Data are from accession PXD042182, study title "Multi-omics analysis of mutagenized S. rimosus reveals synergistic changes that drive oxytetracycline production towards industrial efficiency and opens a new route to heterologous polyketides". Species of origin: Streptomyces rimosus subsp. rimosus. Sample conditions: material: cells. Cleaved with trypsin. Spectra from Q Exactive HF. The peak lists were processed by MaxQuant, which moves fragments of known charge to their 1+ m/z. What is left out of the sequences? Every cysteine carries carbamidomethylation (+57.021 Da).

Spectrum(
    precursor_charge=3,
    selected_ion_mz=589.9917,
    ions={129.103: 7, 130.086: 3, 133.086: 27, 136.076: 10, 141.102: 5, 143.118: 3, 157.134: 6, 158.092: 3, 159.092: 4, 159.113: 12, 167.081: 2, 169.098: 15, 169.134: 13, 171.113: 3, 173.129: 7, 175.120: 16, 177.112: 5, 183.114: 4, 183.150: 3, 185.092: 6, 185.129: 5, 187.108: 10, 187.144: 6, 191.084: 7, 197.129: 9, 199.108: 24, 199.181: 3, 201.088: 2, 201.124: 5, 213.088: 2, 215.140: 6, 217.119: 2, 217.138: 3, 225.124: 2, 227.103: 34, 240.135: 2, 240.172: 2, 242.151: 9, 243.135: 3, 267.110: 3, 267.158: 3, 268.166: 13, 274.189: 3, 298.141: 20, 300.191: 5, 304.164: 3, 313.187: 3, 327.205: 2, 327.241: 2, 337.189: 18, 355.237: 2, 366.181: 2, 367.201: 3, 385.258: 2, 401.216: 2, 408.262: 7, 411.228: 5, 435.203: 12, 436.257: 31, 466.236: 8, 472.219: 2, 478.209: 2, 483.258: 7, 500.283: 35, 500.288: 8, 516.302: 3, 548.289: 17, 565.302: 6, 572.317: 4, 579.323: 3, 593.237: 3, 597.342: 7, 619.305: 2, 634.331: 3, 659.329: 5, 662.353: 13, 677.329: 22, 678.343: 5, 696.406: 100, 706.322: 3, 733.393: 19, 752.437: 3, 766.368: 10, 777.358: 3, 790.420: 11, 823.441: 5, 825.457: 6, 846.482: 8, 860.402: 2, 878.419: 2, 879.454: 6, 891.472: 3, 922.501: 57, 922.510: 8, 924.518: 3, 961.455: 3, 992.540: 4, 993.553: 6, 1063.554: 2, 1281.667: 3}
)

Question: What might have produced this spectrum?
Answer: PAPAVPEALPEPVPERV
Probability correct: 99%

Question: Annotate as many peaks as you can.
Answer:
| m/z | ion |
|---|---|
| 141.102 | a2 |
| 169.098 | b2 |
| 240.135 | APA internal |
| 268.166 | PAV internal |
| 274.189 | y2 |
| 298.141 | PEA internal |
| 337.189 | b4 |
| 408.262 | a5 |
| 411.228 | PEAL internal |
| 436.257 | b5 |
| 483.258 | y4-NH3 |
| 500.283 | y4 |
| 565.302 | PAVPEA internal |
| 579.323 | PVPER internal |
| 662.353 | b7 |
| 696.406 | y6 |
| 733.393 | b8 |
| 825.457 | y7 |
| 846.482 | b9 |
| 922.501 | y8 |

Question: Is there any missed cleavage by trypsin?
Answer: 1, located after R16.

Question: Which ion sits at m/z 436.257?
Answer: The peak at m/z 436.257 comes from b5, that is, the first 5 residues (PAPAV), charge 1+.

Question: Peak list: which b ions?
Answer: b2, b4, b5, b7, b8 and b9.